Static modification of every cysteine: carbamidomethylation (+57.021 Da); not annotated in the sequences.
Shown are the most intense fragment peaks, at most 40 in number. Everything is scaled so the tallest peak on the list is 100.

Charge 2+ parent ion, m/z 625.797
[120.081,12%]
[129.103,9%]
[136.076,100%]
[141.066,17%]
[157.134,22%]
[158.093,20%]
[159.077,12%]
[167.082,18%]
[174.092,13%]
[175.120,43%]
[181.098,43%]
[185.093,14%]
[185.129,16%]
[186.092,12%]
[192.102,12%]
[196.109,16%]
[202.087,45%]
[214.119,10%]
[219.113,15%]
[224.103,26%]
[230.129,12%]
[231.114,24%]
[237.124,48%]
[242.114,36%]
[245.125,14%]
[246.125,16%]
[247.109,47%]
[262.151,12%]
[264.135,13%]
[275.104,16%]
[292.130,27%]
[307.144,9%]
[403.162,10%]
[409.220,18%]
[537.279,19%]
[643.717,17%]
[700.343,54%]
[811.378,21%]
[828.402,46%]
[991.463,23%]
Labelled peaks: y1 at 175.120, y2 at 262.151, y3 at 409.220, y4 at 537.279, y5 at 700.343, y6 at 828.402, y7 at 991.463, b2 at 159.077, y1-NH3 at 158.093, y2-NH3 at 245.125, y6-NH3 at 811.378, b2-H2O at 141.066, b3-H2O at 242.114, internal YQ-CO at 264.135, internal YQ at 292.130, immonium F at 120.081, immonium Y at 136.076
Proposed peptide: GTTYQYQFSR
Reliability: 0.99
Backbone bonds with an ion: 8 of 9; Taxon: Mytilus galloprovincialis; Measured neutral mass: 1249.579 Da; Residues whose order the peaks leave open: G1-T2

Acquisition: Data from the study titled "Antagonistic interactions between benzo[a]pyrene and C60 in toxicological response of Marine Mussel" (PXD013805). Sampled organism(s): Mytilus galloprovincialis. Protein cleavage by trypsin. The instrument in this experiment was LTQ Orbitrap Velos.